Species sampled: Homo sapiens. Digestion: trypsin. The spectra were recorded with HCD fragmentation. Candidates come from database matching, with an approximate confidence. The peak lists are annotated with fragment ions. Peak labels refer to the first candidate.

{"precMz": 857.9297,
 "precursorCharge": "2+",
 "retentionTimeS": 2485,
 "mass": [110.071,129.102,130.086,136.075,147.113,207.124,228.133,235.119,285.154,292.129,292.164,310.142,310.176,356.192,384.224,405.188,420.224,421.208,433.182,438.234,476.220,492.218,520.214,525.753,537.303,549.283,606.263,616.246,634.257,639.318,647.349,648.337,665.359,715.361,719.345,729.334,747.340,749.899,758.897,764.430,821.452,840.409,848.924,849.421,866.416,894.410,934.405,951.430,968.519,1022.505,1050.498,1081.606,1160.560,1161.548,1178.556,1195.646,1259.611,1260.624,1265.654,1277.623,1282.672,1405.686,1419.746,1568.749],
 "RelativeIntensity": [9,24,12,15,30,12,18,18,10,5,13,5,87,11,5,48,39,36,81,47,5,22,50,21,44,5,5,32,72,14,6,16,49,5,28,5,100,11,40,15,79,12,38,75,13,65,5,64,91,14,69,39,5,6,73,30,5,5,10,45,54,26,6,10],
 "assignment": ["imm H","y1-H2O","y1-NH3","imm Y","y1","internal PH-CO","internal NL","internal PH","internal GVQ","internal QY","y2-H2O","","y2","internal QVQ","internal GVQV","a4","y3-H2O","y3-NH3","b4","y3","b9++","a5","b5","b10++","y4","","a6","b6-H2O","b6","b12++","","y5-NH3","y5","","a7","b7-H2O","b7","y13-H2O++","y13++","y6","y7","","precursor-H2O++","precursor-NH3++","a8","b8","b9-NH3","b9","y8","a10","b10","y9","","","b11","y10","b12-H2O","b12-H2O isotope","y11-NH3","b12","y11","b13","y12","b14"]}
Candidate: (-17.03)-QSPHSNLFGVQVQYK [almost certain, 99%]
Modified residues: cyclisation to pyroglutamate on the N-terminus
Theoretical neutral mass: 1713.8475 Da
Mass error: -1.5 ppm
Intensity explained: 98%
Bond coverage: 13 of 14
Protein's organism: Homo sapiens
Stretches of unproven order: Q1-S2